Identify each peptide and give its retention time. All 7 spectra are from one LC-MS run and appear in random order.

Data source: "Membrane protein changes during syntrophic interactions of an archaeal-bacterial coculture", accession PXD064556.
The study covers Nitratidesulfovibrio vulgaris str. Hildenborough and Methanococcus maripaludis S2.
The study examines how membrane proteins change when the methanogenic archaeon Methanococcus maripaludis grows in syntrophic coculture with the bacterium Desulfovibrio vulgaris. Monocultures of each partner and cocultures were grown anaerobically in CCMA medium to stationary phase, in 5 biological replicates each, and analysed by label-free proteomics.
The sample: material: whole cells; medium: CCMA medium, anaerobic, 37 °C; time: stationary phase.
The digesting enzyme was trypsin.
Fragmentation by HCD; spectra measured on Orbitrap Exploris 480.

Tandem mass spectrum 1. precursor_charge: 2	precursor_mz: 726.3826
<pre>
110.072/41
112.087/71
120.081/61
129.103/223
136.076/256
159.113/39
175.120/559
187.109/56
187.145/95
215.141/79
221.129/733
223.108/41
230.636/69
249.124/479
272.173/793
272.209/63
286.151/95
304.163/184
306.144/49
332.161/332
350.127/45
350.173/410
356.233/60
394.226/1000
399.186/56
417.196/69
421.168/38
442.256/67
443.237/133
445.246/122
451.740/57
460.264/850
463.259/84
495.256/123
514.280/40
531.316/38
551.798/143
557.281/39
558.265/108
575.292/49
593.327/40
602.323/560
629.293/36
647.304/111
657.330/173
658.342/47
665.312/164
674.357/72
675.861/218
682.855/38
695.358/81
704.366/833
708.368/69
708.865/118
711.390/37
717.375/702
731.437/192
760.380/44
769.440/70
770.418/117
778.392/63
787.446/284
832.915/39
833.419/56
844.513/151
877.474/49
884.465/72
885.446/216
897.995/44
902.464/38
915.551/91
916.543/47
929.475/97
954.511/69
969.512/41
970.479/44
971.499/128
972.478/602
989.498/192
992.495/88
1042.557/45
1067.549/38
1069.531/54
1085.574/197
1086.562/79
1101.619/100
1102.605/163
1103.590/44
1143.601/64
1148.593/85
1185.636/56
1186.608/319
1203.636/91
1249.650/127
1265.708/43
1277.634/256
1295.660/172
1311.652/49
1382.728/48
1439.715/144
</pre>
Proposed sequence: TFTLSDIVDRER
Match confidence: 99%
Annotation:
394.226,y6 2+
460.264,y3
221.129,a2
717.375,parent-H2O 2+
972.478,y8-NH3
602.323,y10 2+
175.120,y1
249.124,b2
350.173,b3
332.161,b3-H2O
1186.608,y10-NH3
787.446,y6
1277.634,b11
675.861,y11 2+
885.446,y7-NH3
1085.574,y9-NH3
989.498,y8
304.163,y2
657.330,y5-NH3
665.312,b6
1102.605,y9
551.798,y9 2+
443.237,y3-NH3
971.499,y8-H2O
1249.650,a11
495.256,y8 2+
445.246,b4-H2O
770.418,y6-NH3
647.304,b6-H2O
558.265,y4-NH3
187.145,TL-CO internal
286.151,y2-H2O
1203.636,y10
992.495,b9
1148.593,b10
463.259,b4
215.141,TL internal
674.357,y5
884.465,y7-H2O
112.087,immonium R-NH3
769.440,y6-H2O
442.256,y3-H2O
778.392,b7
120.081,immonium F
451.740,y7 2+
1185.636,y10-H2O
877.474,b8
575.292,y4
760.380,b7-H2O
557.281,y4-H2O
902.464,y7
Probable co-eluting peptide: VSYGEAITVEALAK, 2+, precursor 725.90. Ions: b2 187.109, y5 531.316, y7 731.437, y8 844.513, y9 915.551, y11 1101.619
Retention time: 30.8 min

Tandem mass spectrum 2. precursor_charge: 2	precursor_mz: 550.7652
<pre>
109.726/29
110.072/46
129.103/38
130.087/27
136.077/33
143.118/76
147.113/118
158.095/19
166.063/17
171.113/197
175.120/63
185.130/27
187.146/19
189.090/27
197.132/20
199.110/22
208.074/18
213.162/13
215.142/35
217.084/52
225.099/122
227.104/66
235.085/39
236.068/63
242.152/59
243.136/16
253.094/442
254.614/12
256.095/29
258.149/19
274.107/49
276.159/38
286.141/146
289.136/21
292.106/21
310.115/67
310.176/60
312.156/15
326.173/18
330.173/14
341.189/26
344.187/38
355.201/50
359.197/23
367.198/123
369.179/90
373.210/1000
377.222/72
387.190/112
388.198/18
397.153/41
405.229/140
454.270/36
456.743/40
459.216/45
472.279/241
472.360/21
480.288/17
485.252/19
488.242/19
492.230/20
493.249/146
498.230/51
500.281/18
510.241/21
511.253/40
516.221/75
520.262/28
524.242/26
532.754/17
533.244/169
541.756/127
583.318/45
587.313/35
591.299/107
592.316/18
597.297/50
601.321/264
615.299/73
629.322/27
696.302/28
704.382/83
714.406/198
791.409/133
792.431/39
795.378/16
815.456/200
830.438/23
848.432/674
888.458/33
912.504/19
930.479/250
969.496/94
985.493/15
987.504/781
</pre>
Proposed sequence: DHGSLADVMR
Match confidence: 99%
Annotation:
848.432,y8
253.094,b2
493.249,y9 2+
405.229,y3
791.409,y7
541.756,parent-H2O 2+
225.099,a2
591.299,y5
704.382,y6
310.115,b3
175.120,y1
110.072,immonium H
397.153,b4
235.085,b2-H2O
344.187,y6-NH3 2+
696.302,b7
520.262,y4
830.438,y8-H2O
292.106,b3-H2O
289.136,y2-NH3
510.241,b5
492.230,b5-H2O
158.095,y1-NH3
388.198,y3-NH3
795.378,b8
985.493,y9
Probable co-eluting peptide: IGDTIEVPEK, 2+, precursor 550.80. Ions: y1 147.113, b2 171.113, y2 276.159, b3 286.141, y3 373.210, b4 387.190, y4 472.279, y5 601.321, b6 629.322, y6 714.406, y7 815.456, y8 930.479, y9 987.504
Retention time: 19.0 min

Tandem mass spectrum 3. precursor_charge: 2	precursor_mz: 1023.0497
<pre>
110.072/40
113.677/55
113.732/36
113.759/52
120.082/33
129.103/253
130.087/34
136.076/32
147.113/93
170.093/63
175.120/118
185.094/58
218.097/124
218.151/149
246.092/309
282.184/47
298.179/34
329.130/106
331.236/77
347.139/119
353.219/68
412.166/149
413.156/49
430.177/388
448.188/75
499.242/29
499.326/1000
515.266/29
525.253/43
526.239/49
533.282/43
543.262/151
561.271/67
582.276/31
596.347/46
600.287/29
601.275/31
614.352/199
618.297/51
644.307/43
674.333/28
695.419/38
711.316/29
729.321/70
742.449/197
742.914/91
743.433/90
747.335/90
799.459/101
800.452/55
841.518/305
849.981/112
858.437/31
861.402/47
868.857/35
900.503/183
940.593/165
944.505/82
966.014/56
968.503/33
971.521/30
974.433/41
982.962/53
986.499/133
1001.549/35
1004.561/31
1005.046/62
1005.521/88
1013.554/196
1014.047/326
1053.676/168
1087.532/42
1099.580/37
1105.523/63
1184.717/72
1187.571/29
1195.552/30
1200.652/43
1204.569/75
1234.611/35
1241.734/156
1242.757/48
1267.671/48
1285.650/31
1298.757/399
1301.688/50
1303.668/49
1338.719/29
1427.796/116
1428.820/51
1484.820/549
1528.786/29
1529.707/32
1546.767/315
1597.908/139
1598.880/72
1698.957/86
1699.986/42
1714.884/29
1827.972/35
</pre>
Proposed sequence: NMTTLGEGGMLVVKDPALAK
Match confidence: 99%
Annotation:
499.326,y5
1484.820,y15
1298.757,y13
430.177,b4-H2O
1014.047,parent-H2O 2+
1546.767,b15
246.092,b2
841.518,y8
129.103,y1-H2O
614.352,y6
742.449,y7
900.503,y18 2+
1053.676,y10
940.593,y9
1241.734,y12
543.262,b5-H2O
218.151,y2
1597.908,y16
218.097,a2
347.139,b3
1427.796,y14
849.981,y17 2+
329.130,b3-H2O
799.459,y16 2+
147.113,y1
742.914,y15 2+
747.335,b7
1698.957,y17
331.236,y3
1204.569,b12
448.188,b4
1184.717,y11
729.321,b7-H2O
353.219,PALA internal
561.271,b5
966.014,y19 2+
618.297,b6
282.184,PAL internal
596.347,y6-H2O
533.282,a5
130.087,y1-NH3
600.287,b6-H2O
Retention time: 29.7 min

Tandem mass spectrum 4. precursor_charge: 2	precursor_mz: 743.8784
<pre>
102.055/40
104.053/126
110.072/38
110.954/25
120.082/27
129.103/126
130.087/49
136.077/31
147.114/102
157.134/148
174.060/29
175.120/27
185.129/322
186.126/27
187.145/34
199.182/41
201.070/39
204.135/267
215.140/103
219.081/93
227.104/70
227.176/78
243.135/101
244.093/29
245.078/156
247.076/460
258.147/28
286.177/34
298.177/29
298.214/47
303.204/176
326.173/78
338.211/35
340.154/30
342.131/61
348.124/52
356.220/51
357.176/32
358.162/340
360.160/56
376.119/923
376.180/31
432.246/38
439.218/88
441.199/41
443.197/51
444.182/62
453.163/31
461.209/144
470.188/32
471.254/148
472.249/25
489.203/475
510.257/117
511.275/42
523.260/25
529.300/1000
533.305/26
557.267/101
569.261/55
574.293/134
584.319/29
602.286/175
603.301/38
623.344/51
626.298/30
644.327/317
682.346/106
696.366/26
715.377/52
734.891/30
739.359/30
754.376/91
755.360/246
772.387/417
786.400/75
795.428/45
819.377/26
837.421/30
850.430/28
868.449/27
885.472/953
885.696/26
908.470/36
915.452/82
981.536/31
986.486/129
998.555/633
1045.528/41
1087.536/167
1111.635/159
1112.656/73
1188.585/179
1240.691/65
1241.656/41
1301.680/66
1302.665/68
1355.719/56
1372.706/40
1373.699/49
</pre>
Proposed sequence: MDELLLQDPEVGK
Match confidence: 99%
Annotation:
529.300,y5
885.472,y8
376.119,b3
998.555,y9
489.203,b4
247.076,b2
772.387,y7
358.162,DEL internal
644.327,y6
204.135,y2
755.360,y7-NH3
303.204,y3
602.286,b5
1111.635,y10
245.078,DE internal
461.209,a4
574.293,a5
104.053,immonium M
129.103,y1-H2O
215.140,EL-CO internal
147.114,y1
243.135,EL internal
219.081,a2
754.376,y7-H2O
326.173,PEV internal
227.176,LL internal
227.104,PE internal
1240.691,y11
342.131,DPE internal
1355.719,y12
715.377,b6
348.124,a3
356.220,ELL internal
130.087,y1-NH3
199.182,LL-CO internal
441.199,DPEV internal
102.055,immonium E
432.246,y4
338.211,ELL-H2O internal
286.177,y3-NH3
357.176,LQD internal
470.188,QDPE internal
981.536,y9-NH3
340.154,DEL-H2O internal
244.093,QD internal
868.449,y8-NH3
186.126,y2-H2O
Probable co-eluting peptide: IALTTAEYLAYEK, 2+, precursor 743.40. Ions: b2 185.129, b3 298.214, y3 439.218, y4 510.257, y5 623.344, y7 915.452, y8 986.486, y9 1087.536, y10 1188.585, y12 1372.706
Retention time: 30.1 min

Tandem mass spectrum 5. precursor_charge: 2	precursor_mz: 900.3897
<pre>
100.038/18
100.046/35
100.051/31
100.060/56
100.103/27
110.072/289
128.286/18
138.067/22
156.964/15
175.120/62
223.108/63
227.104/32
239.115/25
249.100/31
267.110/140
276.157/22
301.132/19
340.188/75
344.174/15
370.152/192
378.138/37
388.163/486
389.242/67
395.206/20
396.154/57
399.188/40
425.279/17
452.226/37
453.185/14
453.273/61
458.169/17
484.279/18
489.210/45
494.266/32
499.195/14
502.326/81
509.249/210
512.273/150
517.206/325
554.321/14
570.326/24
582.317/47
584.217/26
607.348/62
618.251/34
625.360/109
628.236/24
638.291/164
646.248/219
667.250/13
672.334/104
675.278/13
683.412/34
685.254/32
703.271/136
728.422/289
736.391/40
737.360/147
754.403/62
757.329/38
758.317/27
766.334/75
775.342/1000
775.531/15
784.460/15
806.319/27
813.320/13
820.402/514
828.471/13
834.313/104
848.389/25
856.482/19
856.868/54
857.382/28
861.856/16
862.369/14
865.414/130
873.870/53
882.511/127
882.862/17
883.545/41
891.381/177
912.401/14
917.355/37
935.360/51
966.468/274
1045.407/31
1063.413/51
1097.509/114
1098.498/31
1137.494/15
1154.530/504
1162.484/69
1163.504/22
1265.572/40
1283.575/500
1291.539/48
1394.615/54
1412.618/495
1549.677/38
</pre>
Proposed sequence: SYHEEGMTQVEGGGYR
Match confidence: 99%
Annotation:
775.342,y14 2+
1154.530,y11
1283.575,y12
1412.618,y13
388.163,b3
517.206,b4
110.072,immonium H
966.468,y9
646.248,b5
509.249,y5
370.152,b3-H2O
891.381,parent-H2O 2+
638.291,y6
737.360,y7
267.110,HE internal
703.271,b6
865.414,y8
1097.509,y10
834.313,b7
766.334,y14-H2O 2+
1162.484,b10
223.108,a2
175.120,y1
396.154,HEE internal
856.868,y15 2+
1394.615,y13-H2O
935.360,b8
1063.413,b9
1291.539,b11
489.210,a4
1265.572,y12-H2O
1549.677,y14
452.226,y4
917.355,b8-H2O
618.251,a5
685.254,b6-H2O
249.100,HE-H2O internal
1045.407,b9-H2O
806.319,a7
848.389,y8-NH3
239.115,HE-CO internal
628.236,b5-H2O
395.206,y3
301.132,YH internal
1137.494,y11-NH3
499.195,b4-H2O
675.278,a6
Retention time: 15.5 min

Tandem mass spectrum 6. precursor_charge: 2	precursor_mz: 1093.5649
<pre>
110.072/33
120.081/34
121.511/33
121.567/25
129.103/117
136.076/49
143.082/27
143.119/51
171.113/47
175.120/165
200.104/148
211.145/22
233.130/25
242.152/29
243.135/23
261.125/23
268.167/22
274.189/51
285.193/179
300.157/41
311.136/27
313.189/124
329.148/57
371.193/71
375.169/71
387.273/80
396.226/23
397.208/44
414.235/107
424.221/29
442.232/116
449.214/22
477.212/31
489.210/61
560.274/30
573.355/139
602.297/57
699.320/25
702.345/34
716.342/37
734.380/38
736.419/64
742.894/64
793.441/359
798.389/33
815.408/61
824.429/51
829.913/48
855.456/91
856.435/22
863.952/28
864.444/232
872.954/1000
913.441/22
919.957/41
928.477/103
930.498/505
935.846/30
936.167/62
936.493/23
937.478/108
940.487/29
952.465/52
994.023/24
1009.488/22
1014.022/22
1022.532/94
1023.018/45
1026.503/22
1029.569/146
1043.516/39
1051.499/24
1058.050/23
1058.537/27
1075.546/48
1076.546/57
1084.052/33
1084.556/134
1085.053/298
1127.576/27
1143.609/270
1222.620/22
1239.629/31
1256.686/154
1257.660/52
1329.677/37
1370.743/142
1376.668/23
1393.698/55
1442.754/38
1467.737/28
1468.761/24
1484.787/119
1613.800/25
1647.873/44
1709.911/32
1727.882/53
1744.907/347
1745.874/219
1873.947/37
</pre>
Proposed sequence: AAGLEPYNNLNVHGYWLVR
Match confidence: 99%
Annotation:
872.954,y14 2+
930.498,y7
793.441,y6
1744.907,y14
1085.053,parent-NH3 2+
1143.609,y9
864.444,y14-NH3 2+
285.193,a4
175.120,y1
1256.686,y10
200.104,b3
1029.569,y8
1370.743,y11
573.355,y4
1084.556,parent-H2O 2+
313.189,b4
1484.787,y12
442.232,b5
937.478,y15 2+
414.235,a5
928.477,y15-H2O 2+
1022.532,y17 2+
387.273,y3
371.193,AGLE internal
375.169,PYN internal
742.894,y12 2+
736.419,y5
489.210,PYNN internal
602.297,PYNNL internal
1393.698,b13
1727.882,y14-NH3
143.119,GL-CO internal
274.189,y2
824.429,y13 2+
136.076,immonium Y
171.113,GL internal
397.208,GLEP internal
300.157,GLE internal
1043.516,b10
734.380,y12-NH3 2+
716.342,PYNNLN internal
1873.947,y15
702.345,b7
110.072,immonium H
798.389,b8-H2O
242.152,AGL internal
424.221,b5-H2O
143.082,b2
233.130,PY-CO internal
994.023,y16 2+
243.135,LE internal
261.125,PY internal
1058.050,y18 2+
1376.668,b13-NH3
1026.503,b10-NH3
1014.022,y17-NH3 2+
Retention time: 34.1 min

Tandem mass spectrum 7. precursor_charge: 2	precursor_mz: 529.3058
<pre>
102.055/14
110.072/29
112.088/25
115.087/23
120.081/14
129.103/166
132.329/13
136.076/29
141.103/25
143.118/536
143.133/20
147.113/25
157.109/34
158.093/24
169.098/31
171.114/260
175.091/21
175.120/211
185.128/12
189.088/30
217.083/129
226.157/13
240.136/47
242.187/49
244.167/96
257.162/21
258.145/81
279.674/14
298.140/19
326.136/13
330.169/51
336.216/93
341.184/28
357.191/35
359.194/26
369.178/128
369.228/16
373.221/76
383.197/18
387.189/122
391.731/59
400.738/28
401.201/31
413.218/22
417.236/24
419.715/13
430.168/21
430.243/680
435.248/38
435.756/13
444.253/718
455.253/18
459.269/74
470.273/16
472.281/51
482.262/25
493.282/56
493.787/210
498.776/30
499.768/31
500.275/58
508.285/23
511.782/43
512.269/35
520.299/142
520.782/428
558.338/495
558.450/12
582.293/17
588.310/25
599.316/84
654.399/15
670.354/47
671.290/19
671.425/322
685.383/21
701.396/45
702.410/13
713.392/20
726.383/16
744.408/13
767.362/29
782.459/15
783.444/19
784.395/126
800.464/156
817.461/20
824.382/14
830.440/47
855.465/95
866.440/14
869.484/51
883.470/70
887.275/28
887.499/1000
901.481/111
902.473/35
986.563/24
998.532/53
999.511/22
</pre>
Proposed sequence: AVSELKGPTR
Match confidence: 99%
Annotation:
887.499,y8
444.253,y8 2+
430.243,y4
143.118,a2
558.338,y5
671.425,y6
171.114,b2
175.120,y1
493.787,y9 2+
800.464,y7
520.299,parent-H2O 2+
217.083,SE internal
369.178,b4-H2O
387.189,b4
336.216,y6 2+
258.145,b3
373.221,y3
500.275,b5
472.281,a5
869.484,y8-H2O
330.169,SEL internal
242.187,LK internal
240.136,b3-H2O
435.248,y8-H2O 2+
157.109,y1-H2O
189.088,SE-CO internal
400.738,y7 2+
359.194,a4
482.262,b5-H2O
112.088,immonium R-NH3
158.093,y1-NH3
986.563,y9
413.218,y4-NH3
783.444,y7-NH3
782.459,y7-H2O
654.399,y6-NH3
102.055,immonium E
279.674,y5 2+
Probable co-eluting peptide: RAEIEANVR, 2+, precursor 529.29. Ions: b3 357.191, y4 459.269, b4 470.273, y5 588.310, b5 599.316, b6 670.354, y6 701.396, b7 784.395, y7 830.440, b8 883.470, y8 901.481
Retention time: 9.7 min